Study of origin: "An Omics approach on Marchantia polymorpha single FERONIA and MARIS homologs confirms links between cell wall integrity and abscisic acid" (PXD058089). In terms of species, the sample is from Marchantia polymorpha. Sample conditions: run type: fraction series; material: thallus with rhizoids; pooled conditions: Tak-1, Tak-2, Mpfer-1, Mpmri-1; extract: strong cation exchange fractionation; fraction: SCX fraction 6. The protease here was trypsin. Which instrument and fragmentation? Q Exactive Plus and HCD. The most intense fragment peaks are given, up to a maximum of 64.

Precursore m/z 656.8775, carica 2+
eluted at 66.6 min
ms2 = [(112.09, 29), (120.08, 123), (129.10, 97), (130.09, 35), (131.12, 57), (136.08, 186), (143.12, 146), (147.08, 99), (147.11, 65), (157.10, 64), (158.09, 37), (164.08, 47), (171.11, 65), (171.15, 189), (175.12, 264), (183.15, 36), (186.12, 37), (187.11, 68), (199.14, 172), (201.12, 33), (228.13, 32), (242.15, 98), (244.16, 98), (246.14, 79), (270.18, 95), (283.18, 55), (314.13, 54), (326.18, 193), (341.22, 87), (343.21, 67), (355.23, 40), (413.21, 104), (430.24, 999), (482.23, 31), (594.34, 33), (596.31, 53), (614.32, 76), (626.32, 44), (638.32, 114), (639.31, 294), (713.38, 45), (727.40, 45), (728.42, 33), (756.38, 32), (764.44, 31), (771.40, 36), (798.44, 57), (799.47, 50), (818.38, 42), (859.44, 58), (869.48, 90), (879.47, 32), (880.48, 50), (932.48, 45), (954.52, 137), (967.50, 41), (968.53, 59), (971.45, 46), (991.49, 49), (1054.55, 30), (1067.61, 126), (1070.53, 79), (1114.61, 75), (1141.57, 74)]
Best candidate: VVAALGKEEGIVGA 99%
Mods: none
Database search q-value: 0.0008
Source protein: PRP1 splicing factor N-terminal domain-containing protein (Mp_6g10790, A0AAF6BQQ1)
Measured neutral mass: 1311.740 Da
Fragment annotation:
y(2)	147.08
a(2)	171.15
b(2)	199.14
y(3)-H2O	228.13
y(3)	246.14
b(3)	270.18
b(4)	341.22
y(9)	859.44
b(9)-NH3	880.48
b(10)	954.52
b(11)	1067.61
y(12)	1114.61